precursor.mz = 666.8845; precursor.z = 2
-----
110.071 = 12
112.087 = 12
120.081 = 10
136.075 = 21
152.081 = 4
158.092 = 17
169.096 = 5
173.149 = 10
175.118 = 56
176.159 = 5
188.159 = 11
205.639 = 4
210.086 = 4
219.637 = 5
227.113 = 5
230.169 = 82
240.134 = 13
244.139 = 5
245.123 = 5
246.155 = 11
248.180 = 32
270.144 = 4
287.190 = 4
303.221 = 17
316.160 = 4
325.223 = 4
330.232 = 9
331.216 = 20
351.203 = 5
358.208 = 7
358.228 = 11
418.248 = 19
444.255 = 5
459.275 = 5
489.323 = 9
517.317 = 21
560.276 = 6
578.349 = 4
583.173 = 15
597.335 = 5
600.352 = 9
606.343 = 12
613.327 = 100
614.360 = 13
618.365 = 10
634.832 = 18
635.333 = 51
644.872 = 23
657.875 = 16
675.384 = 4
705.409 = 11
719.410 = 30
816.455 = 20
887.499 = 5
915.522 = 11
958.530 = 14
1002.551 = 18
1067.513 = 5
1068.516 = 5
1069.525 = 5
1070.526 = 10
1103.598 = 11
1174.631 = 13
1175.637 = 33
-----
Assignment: [+229.1629]-TSVTTPAALSR
Confidence: high, 99%
PTMs: a TMT 6/10/11-plex tag on the N-terminus; Formula: C54[13C]4H102N15[15N]O19; Mass error: -5.0 ppm; Cleavages seen: 9 of 10; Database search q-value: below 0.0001; Protein match: Treacle protein (Tcof1, O08784); Protein's organism: Mus musculus
Identified fragments: 112.087 -> imm R-17 | 158.092 -> y1-17 | 175.118 -> y1 | 230.169 -> cleaved tag | 240.134 -> int(PAA) | 244.139 -> y2-18 | 245.123 -> y2-17 | 270.144 -> int(TPA) | 303.221 -> a1 | 331.216 -> b1 | 358.208 -> y7^2 | 418.248 -> b2 | 489.323 -> a3 | 517.317 -> b3 | 597.335 -> y6-17 | 600.352 -> b4-18 | 614.360 -> y6 | 618.365 -> b4 | 657.875 -> parent-18^2 | 719.410 -> b5 | 816.455 -> b6 | 887.499 -> b7 | 915.522 -> y9 | 958.530 -> b8 | 1002.551 -> y10

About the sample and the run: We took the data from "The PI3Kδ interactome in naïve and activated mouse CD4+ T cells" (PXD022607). Species of origin: Mus musculus. Sample details: material: CD4+ T cell blasts; extract: streptavidin affinity purification; mixed: p110δ-AviTag vs control pull-down, unstimulated vs TCR-stimulated. Protein digestion was performed with trypsin. The mass spectrometer used was Q Exactive Plus, with HCD as the fragmentation method.